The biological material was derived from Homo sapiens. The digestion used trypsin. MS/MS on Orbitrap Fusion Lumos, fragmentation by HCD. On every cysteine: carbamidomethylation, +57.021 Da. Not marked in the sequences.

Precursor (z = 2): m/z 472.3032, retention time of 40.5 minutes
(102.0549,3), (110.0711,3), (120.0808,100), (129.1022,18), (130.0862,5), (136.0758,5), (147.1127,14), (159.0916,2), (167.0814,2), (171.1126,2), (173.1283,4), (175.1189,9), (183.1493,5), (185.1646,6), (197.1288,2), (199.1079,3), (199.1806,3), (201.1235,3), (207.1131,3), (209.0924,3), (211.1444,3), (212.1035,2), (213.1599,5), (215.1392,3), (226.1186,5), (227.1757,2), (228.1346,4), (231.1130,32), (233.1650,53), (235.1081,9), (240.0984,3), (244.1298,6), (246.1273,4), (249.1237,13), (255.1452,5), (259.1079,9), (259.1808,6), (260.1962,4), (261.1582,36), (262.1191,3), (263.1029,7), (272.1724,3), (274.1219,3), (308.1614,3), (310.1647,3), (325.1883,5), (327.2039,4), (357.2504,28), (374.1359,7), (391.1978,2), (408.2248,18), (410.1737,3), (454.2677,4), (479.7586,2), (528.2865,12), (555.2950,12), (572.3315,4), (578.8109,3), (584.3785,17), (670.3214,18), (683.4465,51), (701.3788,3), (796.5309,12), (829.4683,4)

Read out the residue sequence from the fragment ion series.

In neutral form, the 2+ precursor at m/z 472.3032 has a mass of 942.592 Da.

The y series goes from the C-terminus, and its starting value is water plus a proton (19.018):
y1 147.1127: +128.0949 = K
y2 260.1962: +113.0835 = L/I
y3 357.2504: +97.0542 = P
y5 584.3785: +227.1281 = maybe A + R, or L/I + N, or Q + V; order not shown
y6 683.4465: +99.0680 = V
y7 796.5309: +113.0844 = L/I
Subtracting the last y ion from MH+: 147.07 = F

From these steps alone: FLV{227.1281}PLK. L = Leu or Ile.

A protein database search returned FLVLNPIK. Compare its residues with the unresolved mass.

Gap 227.1281 -> LN (227.127)
The peptide's calculated mass is 942.590 Da.

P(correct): 99%
Interpreted peaks:
F immonium 120.0808
a2 233.1650
y6 683.4465
b2 261.1582
y3 357.2504
y1-H2O 129.1022
y5 584.3785
y1 147.1127
y7 796.5309
int LV-CO 185.1646
int PI-CO 183.1493
int LV 213.1599
y1-NH3 130.0862
int LNP 325.1883
y4-NH3 454.2677
int VLN 327.2039
int LN 228.1346
y2 260.1962
int PI 211.1444
int NP 212.1035